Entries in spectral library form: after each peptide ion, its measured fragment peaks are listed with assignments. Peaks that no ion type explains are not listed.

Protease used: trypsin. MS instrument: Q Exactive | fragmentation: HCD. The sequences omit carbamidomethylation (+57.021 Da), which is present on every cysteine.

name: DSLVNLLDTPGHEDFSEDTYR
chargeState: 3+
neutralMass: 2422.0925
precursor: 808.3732
mz: [110.07, 120.08, 136.08, 175.07, 175.12, 185.06, 185.16, 200.14, 201.12, 203.07, 213.16, 214.12, 228.13, 229.12, 288.15, 298.14, 316.15, 327.20, 330.16, 341.22, 387.22, 415.21, 421.18, 439.23, 456.25, 512.24, 554.26, 642.34, 649.77, 678.27, 717.80, 726.80, 768.32, 770.33, 777.33, 825.84, 826.33, 834.84, 882.37, 891.38, 917.40, 947.92, 948.43, 995.94, 1004.94, 1032.42, 1161.47, 1298.52, 1355.53, 1452.60, 1668.65]
y: [1675, 868, 922, 1278, 1920, 786, 1221, 2876, 854, 2627, 671, 2087, 3081, 819, 776, 9643, 5751, 1764, 690, 1512, 721, 1711, 818, 3823, 1050, 1016, 1251, 919, 2856, 1354, 823, 9999, 770, 1428, 5122, 1955, 1295, 1488, 1001, 2929, 2656, 1229, 1803, 698, 2060, 2499, 3025, 1110, 1500, 4917, 1144]
assignment: ["immonium H", "immonium F", "immonium Y", "a2", "y1", "b2-H2O", "internal-LV-CO", "internal-NL-CO", "internal-SL", "b2", "internal-LV", "internal-VN", "internal-NL", "internal-LD", "a3", "b3-H2O", "b3", "internal-LVN", "internal-LDT", "internal-NLL", "a4", "b4", "internal-PGHE", "y3", "internal-NLLD", "b5-NH3", "y4", "b6", "y10++", "y11++", "y12-H2O++", "y12++", "y13-H2O++", "y6", "y13++", "y14-H2O++", "y14-NH3++", "y14++", "y15-H2O++", "y15++", "y7", "y16++", "y16++ iso1", "y17-H2O++", "y17++", "y8", "y9", "y10", "y11", "y12", "y14"]
Probability correct: 99%

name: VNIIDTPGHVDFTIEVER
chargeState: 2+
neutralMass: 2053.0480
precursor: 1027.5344
mz: [110.07, 175.12, 197.09, 200.14, 214.12, 217.08, 228.13, 229.12, 292.14, 299.21, 304.16, 327.20, 330.17, 341.22, 342.20, 391.21, 403.23, 412.29, 440.29, 456.25, 506.23, 532.27, 555.31, 622.82, 651.33, 656.35, 690.84, 699.85, 741.37, 746.40, 750.38, 798.88, 799.38, 807.88, 855.92, 864.43, 893.47, 911.97, 919.50, 920.97, 947.50, 1008.50, 1018.53, 1107.56, 1244.62, 1301.65, 1398.70, 1499.74, 1597.75, 1614.77]
y: [761, 1798, 714, 740, 9999, 326, 1011, 407, 790, 540, 371, 5659, 584, 623, 443, 394, 1161, 317, 621, 315, 422, 968, 453, 1116, 457, 513, 302, 3403, 466, 935, 2032, 419, 648, 624, 275, 1086, 2951, 397, 310, 464, 427, 2983, 965, 2627, 1155, 1448, 8651, 1565, 419, 2593]
assignment: ["immonium H", "y1", "b2-NH3", "internal-NI-CO", "b2", "internal-DT", "internal-NI", "internal-ID", "internal-PGH", "a3", "y2", "b3", "internal-IDT", "internal-NII", "internal-IID", "internal-PGHV", "y3", "a4", "b4", "internal-NIID", "internal-PGHVD", "y4", "b5", "y10++", "y11++", "b6", "y12-H2O++", "y12++", "y13-H2O++", "y6", "y13++", "y14-H2O++", "y14-NH3++", "y14++", "y15-NH3++", "y15++", "y7", "y16-H2O++", "a9", "y16++", "b9", "y8", "precursor-H2O++", "y9", "y10", "y11", "y12", "y13", "y14-NH3", "y14"]
Probability correct: 99%

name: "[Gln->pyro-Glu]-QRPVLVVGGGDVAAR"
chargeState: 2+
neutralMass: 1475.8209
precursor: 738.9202
mz: [112.09, 158.09, 169.13, 175.12, 197.13, 229.13, 240.15, 246.16, 268.14, 286.14, 300.16, 348.16, 416.26, 447.24, 560.32, 627.31, 659.39, 676.42, 702.36, 729.91, 775.48, 801.42, 900.48, 1013.58, 1061.58, 1209.69, 1231.68]
y: [938, 763, 797, 4211, 808, 538, 2600, 525, 9999, 819, 1002, 446, 6985, 2081, 952, 386, 623, 809, 2133, 656, 717, 2379, 1811, 487, 6889, 6985, 720]
assignment: ["immonium R-NH3", "y1-NH3", "internal-PV-CO", "y1", "internal-PV", "y2-NH3", "a2", "y2", "b2", "internal-DVA", "y3-NH3", "b3-NH3", "y4", "b4-NH3", "b5-NH3", "y7-H2O", "b6-NH3", "b6", "y8", "precursor-H2O++", "b7", "y9", "y10", "y11", "b11", "y13", "b13"]
Probability correct: 99%

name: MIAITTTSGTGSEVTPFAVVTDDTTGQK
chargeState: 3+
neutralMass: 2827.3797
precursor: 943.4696
mz: [120.08, 129.10, 130.09, 147.11, 157.13, 171.11, 185.13, 201.12, 217.13, 245.13, 275.17, 286.18, 316.17, 328.17, 332.19, 346.18, 401.26, 415.23, 417.21, 429.26, 433.24, 512.29, 516.28, 534.29, 613.33, 632.29, 649.31, 689.85, 714.38, 764.34, 847.38, 865.39, 946.45, 947.44, 964.46, 1063.52, 1134.56, 1232.58, 1281.62, 1378.68]
y: [730, 345, 381, 561, 493, 352, 515, 540, 6630, 6752, 340, 438, 9999, 377, 1406, 716, 829, 1920, 1219, 894, 1365, 448, 780, 1460, 550, 528, 1897, 1106, 446, 2785, 413, 6440, 512, 507, 6630, 3625, 2600, 646, 953, 4799]
assignment: ["immonium F", "y1-H2O", "y1-NH3", "y1", "internal-IA-CO", "internal-AV", "internal-IA", "internal-VT", "a2", "b2", "y2", "internal-AIT", "b3", "internal-TPF-H2O", "y3", "internal-TPF", "a4", "internal-PFAV", "internal-TPFA", "b4", "y4", "b5-H2O", "y5-H2O", "y5", "b6-H2O", "y6-NH3", "y6", "y13++", "b7-H2O", "y7", "y8-H2O", "y8", "y9-H2O", "y9-NH3", "y9", "y10", "y11", "b13-H2O", "y12", "y13"]
Probability correct: 99%